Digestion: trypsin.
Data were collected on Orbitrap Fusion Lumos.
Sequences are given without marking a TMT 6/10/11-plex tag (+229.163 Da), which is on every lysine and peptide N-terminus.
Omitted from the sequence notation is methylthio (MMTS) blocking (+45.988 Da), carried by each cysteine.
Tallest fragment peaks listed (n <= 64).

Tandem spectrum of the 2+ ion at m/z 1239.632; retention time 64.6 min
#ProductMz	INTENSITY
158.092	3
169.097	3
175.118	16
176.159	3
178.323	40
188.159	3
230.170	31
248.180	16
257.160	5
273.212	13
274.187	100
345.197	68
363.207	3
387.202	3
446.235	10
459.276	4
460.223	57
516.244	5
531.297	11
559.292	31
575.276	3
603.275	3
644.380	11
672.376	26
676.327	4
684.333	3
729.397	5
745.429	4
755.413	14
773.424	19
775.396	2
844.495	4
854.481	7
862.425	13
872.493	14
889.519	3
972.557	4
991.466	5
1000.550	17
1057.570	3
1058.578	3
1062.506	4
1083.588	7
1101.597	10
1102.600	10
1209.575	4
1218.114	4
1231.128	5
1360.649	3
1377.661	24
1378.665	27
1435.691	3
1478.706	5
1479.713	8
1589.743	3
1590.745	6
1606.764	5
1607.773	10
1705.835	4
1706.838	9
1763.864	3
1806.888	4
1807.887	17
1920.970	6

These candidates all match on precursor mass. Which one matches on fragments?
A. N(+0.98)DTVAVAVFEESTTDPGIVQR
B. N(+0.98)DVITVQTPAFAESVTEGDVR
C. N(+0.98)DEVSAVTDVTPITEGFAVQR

Select B (N(+0.98)DVITVQTPAFAESVTEGDVR). Per candidate, the matched b and y ions number 5 for A, 23 for B and 3 for C.

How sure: almost certain
Peak annotations: y1 = 175.118, y2 = 274.187, y4 = 446.235, y5 = 575.276, y6 = 676.327, y7 = 775.396, y8 = 862.425, y9 = 991.466, y10 = 1062.506, y11 = 1209.575, y13 = 1377.661, y14 = 1478.706, y15 = 1606.764, y16 = 1705.835, y17 = 1806.888, b1 = 345.197, b2 = 460.223, b3 = 559.292, b4 = 672.376, b5 = 773.424, b6 = 872.493, b7 = 1000.550, b8 = 1101.597, y1-NH3 = 158.092, y2-NH3 = 257.160, y15-NH3 = 1589.743, b5-H2O = 755.413, b6-H2O = 854.481, b8-H2O = 1083.588, a3 = 531.297, a4 = 644.380, a5 = 745.429, a6 = 844.495, a7 = 972.557, int PA = 169.097, int PAFA = 387.202, int PAFAE = 516.244, int PAFAES = 603.275, tag ion = 230.170, b8 iso1 = 1102.600, y13 iso1 = 1378.665, y15 iso1 = 1607.773